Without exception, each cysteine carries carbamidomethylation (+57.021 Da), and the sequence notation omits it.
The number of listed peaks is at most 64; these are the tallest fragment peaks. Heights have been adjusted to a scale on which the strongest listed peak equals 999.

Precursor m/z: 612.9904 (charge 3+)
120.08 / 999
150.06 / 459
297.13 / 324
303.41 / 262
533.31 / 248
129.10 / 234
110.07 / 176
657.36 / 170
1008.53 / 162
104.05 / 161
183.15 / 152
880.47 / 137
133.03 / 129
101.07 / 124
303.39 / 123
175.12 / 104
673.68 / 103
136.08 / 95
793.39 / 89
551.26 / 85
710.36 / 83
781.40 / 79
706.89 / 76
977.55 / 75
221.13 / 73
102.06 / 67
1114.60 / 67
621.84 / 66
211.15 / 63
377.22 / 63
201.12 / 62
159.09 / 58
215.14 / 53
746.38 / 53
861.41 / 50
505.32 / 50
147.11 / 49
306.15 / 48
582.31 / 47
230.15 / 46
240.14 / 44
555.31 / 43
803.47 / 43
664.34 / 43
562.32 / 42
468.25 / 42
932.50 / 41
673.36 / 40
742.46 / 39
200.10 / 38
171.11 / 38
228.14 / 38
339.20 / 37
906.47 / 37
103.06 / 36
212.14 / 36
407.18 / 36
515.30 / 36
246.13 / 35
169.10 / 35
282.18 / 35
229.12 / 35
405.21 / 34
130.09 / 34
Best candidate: KTFGVPIAYHQAVQFM - 99%
Share of listed intensity explained: 60%; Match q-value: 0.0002; From protein: Medium-chain specific acyl-CoA dehydrogenase, mitochondrial (Mcad, Q9VSA3); Protein positions: 303-318; Organism: Drosophila melanogaster; Neutral mass: 1835.949 Da; Termini: one end was not made by the enzyme; Residues whose order the peaks leave open: K1-T2, G4-V5, P6-Y9
Fragment ions:
* 101.07 = Imm-Q
* 104.05 = Imm-M
* 110.07 = Imm-H
* 120.08 = Imm-F
* 136.08 = Imm-Y
* 150.06 = y1+
* 171.11 = int(AV)
* 183.15 = int(PI-CO)
* 200.10 = int(QA)
* 211.15 = int(PI)
* 212.14 = b2-H2O+
* 228.14 = int(VQ)
* 230.15 = b2+
* 282.18 = int(PIA)
* 297.13 = y2+
* 306.15 = int(TFG)
* 377.22 = b3+
* 405.21 = int(TFGV)
* 407.18 = y3-H2O+
* 505.32 = a5+
* 515.30 = b5-H2O+
* 533.31 = b5+
* 582.31 = int(PIAYH)
* 621.84 = b11++
* 657.36 = b12++
* 706.89 = b13++
* 710.36 = int(PIAYHQ)
* 977.55 = b9+
* 1114.60 = b10+

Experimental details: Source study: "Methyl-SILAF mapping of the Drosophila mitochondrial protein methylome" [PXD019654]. The material is from Drosophila melanogaster. The protease used was trypsin. Fragmentation method: HCD.